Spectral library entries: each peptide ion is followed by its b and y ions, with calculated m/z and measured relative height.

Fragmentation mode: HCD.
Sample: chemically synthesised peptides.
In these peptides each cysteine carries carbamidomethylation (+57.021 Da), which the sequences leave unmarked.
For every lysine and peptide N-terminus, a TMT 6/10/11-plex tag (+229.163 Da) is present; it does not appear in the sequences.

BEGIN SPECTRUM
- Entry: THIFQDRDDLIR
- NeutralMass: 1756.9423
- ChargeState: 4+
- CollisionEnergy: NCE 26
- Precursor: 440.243
175.12|70 y1+
234.64|160 b2++
288.20|20 y2+
291.18|80 b3++
331.22|50 b1+
364.72|20 b4++
393.20|20 y9+++
394.22|70 y6++
401.29|80 y3+
428.75|10 b5++
430.90|60 y10+++
451.74|60 y7++
453.23|90 b9+++
468.28|669 b2+
476.58|10 y11+++
486.26|20 b6++
490.92|10 b10+++
515.77|320 y8++
581.36|50 b3+
589.30|999 y9++
631.34|10 y5+
645.84|170 y10++
679.34|20 b9++
735.88|20 b10++
END SPECTRUM

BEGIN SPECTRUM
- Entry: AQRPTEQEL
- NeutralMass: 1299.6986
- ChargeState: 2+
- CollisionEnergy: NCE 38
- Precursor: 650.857
132.10|200 y1+
301.21|300 b1+
429.27|300 b2+
456.76|699 b6++
520.79|599 b7++
585.31|999 b8++
716.35|200 y6+
912.51|100 b6+
1000.51|100 y8+
END SPECTRUM

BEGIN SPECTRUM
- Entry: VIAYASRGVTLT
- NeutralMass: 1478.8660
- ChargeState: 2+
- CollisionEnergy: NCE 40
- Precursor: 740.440
120.07|40 y1+
233.15|90 y2+
329.24|999 b1+
442.32|470 b2+
490.29|100 y5+
495.80|90 b7++
513.36|589 b3+
524.31|90 b8++
573.85|60 b9++
624.37|130 b10++
676.42|400 b4+
747.46|340 b5+
804.46|110 y8+
834.49|150 b6+
967.52|100 y9+
1038.56|220 y10+
1151.64|310 y11+
END SPECTRUM

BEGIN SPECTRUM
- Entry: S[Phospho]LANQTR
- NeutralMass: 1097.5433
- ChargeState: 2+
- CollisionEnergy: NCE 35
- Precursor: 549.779
175.12|999 y1+
276.17|120 y2+
397.17|330 b1+
404.23|150 y3+
518.27|290 y4+
581.29|270 b3+
589.31|330 y5+
695.33|220 b4+
702.39|460 y6+
823.39|120 b5+
END SPECTRUM

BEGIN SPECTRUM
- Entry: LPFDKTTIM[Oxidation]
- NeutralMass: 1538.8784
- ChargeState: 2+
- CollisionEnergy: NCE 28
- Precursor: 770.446
166.05|30 y1+
279.14|20 y2+
343.25|999 b1+
440.31|10 b2+
580.86|60 b6++
587.38|20 b3+
599.32|270 y8++
631.38|290 b7++
687.92|799 b8++
953.52|10 y6+
1100.59|10 y7+
1197.64|480 y8+
1261.76|10 b7+
END SPECTRUM

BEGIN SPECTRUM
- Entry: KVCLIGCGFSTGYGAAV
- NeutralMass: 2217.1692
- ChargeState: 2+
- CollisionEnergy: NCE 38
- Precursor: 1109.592
118.09|60 y1+
189.12|160 y2+
317.18|20 y4+
587.43|719 b1+
673.89|999 b8++
686.50|330 b2+
747.42|559 b9++
790.94|400 b10++
841.46|120 b11++
846.53|410 b3+
869.97|270 b12++
951.50|40 b13++
959.61|609 b4+
980.02|80 b14++
1072.70|430 b5+
1129.72|190 b6+
1289.75|80 b7+
1346.77|100 b8+
1493.84|60 b9+
1580.87|20 b10+
END SPECTRUM

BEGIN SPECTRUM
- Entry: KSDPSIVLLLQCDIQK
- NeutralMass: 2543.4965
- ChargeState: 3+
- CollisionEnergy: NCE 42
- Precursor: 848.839
337.73|10 b2++
376.28|210 y1+
395.25|999 b3++
443.77|30 b4++
487.29|519 b5++
504.33|200 y2+
543.83|619 b6++
587.43|40 b1+
593.37|629 b7++
617.42|140 y3+
649.91|200 b8++
674.46|10 b2+
706.45|20 b9++
732.45|60 y4+
789.49|180 b3+
892.48|80 y5+
973.57|50 b5+
1020.53|40 y6+
1086.66|50 b6+
1133.62|30 y7+
1185.72|40 b7+
1246.70|10 y8+
1298.81|20 b8+
END SPECTRUM

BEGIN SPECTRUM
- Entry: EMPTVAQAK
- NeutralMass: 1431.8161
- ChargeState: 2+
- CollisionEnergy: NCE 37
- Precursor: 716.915
359.21|999 b1+
376.28|300 y1+
447.31|300 y2+
472.29|20 y7++
490.25|579 b2+
537.81|10 y8++
575.37|240 y3+
587.31|50 b3+
646.41|370 y4+
688.35|210 b4+
745.48|120 y5+
787.42|210 b5+
846.52|70 y6+
858.46|160 b6+
943.58|490 y7+
986.52|120 b7+
1057.55|60 b8+
1074.62|130 y8+
END SPECTRUM

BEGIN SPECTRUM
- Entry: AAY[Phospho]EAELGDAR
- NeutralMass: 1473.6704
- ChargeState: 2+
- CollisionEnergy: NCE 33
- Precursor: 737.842
175.12|90 y1+
246.16|999 y2+
301.21|120 b1+
361.18|20 y3+
372.24|50 b2+
418.20|40 y4+
531.29|120 y5+
615.27|30 b3+
660.33|20 y6+
731.37|50 y7+
744.32|70 b4+
815.35|50 b5+
860.41|10 y8+
944.40|120 b6+
1057.48|50 b7+
1103.44|10 y9+
1114.50|20 b8+
1174.48|40 y10+
1229.53|220 b9+
1300.57|30 b10+
END SPECTRUM

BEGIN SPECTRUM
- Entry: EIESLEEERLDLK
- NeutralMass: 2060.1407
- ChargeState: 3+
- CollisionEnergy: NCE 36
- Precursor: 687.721
359.21|220 b1+
376.28|250 y1+
437.29|240 y5++
472.30|110 b2+
489.36|589 y2+
501.81|579 y6++
566.33|250 y7++
601.34|180 b3+
604.39|250 y3+
672.85|140 b9++
687.40|999 y9++
717.47|240 y4+
730.91|260 y10++
786.90|599 b11++
795.43|130 y11++
801.46|150 b5+
851.97|120 y12++
930.50|310 b6+
1059.54|200 b7+
END SPECTRUM

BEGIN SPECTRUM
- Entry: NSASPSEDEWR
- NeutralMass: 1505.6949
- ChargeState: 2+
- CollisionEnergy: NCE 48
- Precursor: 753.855
175.12|959 y1+
344.21|490 b1+
361.20|999 y2+
431.25|579 b2+
490.24|440 y3+
502.28|470 b3+
589.31|470 b4+
605.27|110 y4+
734.31|20 y5+
773.40|60 b6+
821.34|10 y6+
902.44|20 b7+
918.40|50 y7+
1005.43|30 y8+
1017.47|80 b8+
1076.46|10 y9+
1146.51|10 b9+
1163.50|10 y10+
END SPECTRUM

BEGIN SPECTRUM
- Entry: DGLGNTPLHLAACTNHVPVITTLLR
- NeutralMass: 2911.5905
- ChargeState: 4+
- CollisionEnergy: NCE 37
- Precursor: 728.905
175.12|70 y1+
288.20|10 y2+
345.20|20 b1+
402.22|10 b2+
456.80|10 y8++
506.33|10 y9++
515.30|40 b3+
567.81|190 b9++
572.32|120 b4+
603.38|50 y5+
624.35|120 b10++
634.65|90 b16+++
659.87|160 b11++
667.68|20 b17+++
686.37|80 b5+
695.39|140 b12++
716.47|80 y6+
762.42|10 y13++
775.40|70 b13++
787.41|120 b6+
815.53|30 y7+
825.93|30 b14++
882.95|270 b15++
884.47|90 b7+
912.59|999 y8+
951.48|40 b16++
997.55|130 b8+
1011.66|50 y9+
1015.07|20 y18++
1134.61|40 b9+
1247.69|30 b10+
1318.73|10 b11+
END SPECTRUM

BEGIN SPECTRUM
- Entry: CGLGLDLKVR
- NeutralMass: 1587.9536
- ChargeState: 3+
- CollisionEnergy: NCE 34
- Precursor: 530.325
175.12|240 y1+
274.19|10 y2+
316.23|20 y3++
372.77|999 y4++
390.20|60 b1+
430.28|40 y5++
447.22|40 b2+
515.33|40 y7++
560.31|60 b3+
571.88|20 y8++
600.39|100 y9++
617.33|140 b4+
658.39|270 b8++
707.93|200 b9++
730.41|60 b5+
744.53|20 y4+
845.44|310 b6+
859.56|10 y5+
END SPECTRUM

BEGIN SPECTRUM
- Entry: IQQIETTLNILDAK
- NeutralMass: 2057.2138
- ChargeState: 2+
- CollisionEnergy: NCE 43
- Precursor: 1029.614
343.25|659 b1+
376.28|370 y1+
447.31|999 y2+
471.31|659 b2+
562.34|220 y3+
599.37|699 b3+
675.42|160 y4+
712.46|280 b4+
788.51|40 y5+
841.50|280 b5+
902.55|80 y6+
942.55|110 b6+
1043.59|80 b7+
1116.68|30 y8+
1156.68|40 b8+
1217.73|30 y9+
1270.72|90 b9+
1383.80|10 b10+
1611.92|20 b12+
END SPECTRUM